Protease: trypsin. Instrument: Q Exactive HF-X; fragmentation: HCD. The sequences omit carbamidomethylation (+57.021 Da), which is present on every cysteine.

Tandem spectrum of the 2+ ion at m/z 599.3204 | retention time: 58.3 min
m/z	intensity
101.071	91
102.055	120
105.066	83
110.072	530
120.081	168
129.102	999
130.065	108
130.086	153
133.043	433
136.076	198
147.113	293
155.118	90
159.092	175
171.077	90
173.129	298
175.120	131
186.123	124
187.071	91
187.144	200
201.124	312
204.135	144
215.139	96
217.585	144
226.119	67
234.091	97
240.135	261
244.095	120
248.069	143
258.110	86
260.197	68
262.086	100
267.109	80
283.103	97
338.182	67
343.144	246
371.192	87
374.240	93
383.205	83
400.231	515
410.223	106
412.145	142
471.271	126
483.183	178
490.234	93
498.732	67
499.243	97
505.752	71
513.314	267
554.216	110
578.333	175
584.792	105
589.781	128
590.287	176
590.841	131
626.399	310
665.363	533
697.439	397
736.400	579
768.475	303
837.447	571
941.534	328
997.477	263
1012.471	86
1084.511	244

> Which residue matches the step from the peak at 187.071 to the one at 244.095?
The gap comes to 57.024. The residue that fits is glycine (G), residue mass 57.021.

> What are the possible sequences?
1. EGGGEAALLPGAR (confidence 90%)

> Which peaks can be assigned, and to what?
102.06 -> a1, 175.12 -> y1, 187.07 -> b2, 226.12 -> PGA internal, 244.10 -> b3, 258.11 -> GEA internal, 283.10 -> b4-H2O, 383.21 -> y4-NH3, 400.23 -> y4, 412.15 -> b5-H2O, 483.18 -> b6-H2O, 513.31 -> y5, 554.22 -> b7-H2O, 626.40 -> y6, 697.44 -> y7, 768.48 -> y8
Another precursor seems to contribute: LSCTASGFNIK, charge 2, m/z 599.30; its peaks: 147.11 -> y1, 201.12 -> b2, 260.20 -> y2, 374.24 -> y3, 578.33 -> y5, 665.36 -> y6, 736.40 -> y7, 837.45 -> y8, 997.48 -> y9, 1084.51 -> y10